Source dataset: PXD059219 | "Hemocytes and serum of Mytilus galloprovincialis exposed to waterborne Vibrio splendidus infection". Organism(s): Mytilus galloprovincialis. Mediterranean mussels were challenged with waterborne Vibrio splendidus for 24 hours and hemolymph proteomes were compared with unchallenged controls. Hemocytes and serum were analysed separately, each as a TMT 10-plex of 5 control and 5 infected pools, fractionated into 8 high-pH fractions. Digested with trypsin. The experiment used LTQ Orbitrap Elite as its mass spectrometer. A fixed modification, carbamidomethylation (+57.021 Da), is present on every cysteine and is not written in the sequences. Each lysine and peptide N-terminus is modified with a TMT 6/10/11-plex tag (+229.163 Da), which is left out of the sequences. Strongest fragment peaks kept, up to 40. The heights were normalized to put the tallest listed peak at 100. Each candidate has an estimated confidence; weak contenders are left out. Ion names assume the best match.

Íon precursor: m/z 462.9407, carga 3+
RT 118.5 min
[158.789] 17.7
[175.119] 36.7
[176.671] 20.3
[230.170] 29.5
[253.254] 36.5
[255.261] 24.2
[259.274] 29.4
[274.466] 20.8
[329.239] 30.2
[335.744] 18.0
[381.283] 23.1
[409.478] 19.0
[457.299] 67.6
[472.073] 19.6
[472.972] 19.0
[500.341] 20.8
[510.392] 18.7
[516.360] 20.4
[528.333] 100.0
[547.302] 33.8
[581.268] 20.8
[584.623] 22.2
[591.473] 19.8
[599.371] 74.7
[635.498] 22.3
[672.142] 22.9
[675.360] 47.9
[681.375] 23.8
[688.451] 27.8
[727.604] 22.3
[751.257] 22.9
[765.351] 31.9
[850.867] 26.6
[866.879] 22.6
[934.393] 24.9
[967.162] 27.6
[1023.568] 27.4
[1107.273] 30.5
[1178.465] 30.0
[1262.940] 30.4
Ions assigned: 528.333 -> b3, 599.371 -> b4, 457.299 -> b2, 675.360 -> y5, 175.119 -> y1, 547.302 -> y4, 329.239 -> b1, 230.170 -> tag ion, 500.341 -> a3
Best candidate: VQAAIQMIQR [99%]
Mods: only the fixed ones
Molecular formula: C57[13C]4H108N17[15N]O16S
Calculated monoisotopic mass: 1385.8016 Da
Error: -1.0 ppm
Intensity explained: 37%
Bonds covered: 7 of 9
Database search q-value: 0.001
Protein match: Far upstream element-binding protein (MGAL_10B027877, A0A8B6FWW3)
Residues: 357-366
Taxon: Mytilus galloprovincialis
Observed mass: 1385.800 Da
Residues whose order the peaks leave open: M7-Q9